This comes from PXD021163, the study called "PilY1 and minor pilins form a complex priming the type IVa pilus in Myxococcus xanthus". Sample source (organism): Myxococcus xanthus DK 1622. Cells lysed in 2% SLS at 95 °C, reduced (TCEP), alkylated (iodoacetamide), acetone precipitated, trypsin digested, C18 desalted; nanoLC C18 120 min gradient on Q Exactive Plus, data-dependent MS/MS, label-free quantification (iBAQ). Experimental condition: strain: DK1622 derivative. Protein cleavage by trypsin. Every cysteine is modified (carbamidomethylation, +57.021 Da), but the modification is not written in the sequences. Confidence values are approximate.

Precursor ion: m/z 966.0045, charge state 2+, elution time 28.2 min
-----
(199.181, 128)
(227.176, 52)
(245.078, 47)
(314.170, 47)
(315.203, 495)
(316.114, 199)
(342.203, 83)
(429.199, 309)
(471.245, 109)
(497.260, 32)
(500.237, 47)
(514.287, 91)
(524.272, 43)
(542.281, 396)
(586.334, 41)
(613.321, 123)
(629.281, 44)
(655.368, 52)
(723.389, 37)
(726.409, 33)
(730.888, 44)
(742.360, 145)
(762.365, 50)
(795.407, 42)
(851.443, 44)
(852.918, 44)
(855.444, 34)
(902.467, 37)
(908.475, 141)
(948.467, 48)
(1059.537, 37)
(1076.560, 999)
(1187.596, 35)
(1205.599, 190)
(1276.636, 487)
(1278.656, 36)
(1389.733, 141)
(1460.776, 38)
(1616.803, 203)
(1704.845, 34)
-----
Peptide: IIDEAIAEPAGGAHRDPAK
Confidence: 99%
Molecular formula: C83H135N25O28 | Error: +1.9 ppm | Bond coverage: 12 of 18 | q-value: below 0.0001 | From protein: Acetyl-coenzyme A carboxylase carboxyl transferase subunit alpha (accA, Q1D555) | Protein's organism: Myxococcus xanthus | Stretches of unproven order: P9-A10, G12-A13, R15-D16, P17-K19
Fragment ions: 1076.560 = y11 | 315.203 = y3 | 1276.636 = y13 | 542.281 = b5 | 429.199 = int. IDEA | 1616.803 = b16 | 316.114 = int. DEA | 1205.599 = y12 | 1389.733 = y14 | 908.475 = y9 | 199.181 = a2 | 471.245 = b4 | 514.287 = a5 | 342.203 = b3 | 227.176 = b2 | 655.368 = b6 | 314.170 = int. EAI | 245.078 = int. DE | 851.443 = y8 | 852.918 = y17²⁺ | 730.888 = y15²⁺ | 524.272 = b5-H2O | 795.407 = y16²⁺ | 586.334 = y5 | 1460.776 = y15 | 1059.537 = y11-NH3 | 723.389 = y6 | 1187.596 = y12-H2O | 1704.845 = y17 | 855.444 = b8 | 726.409 = b7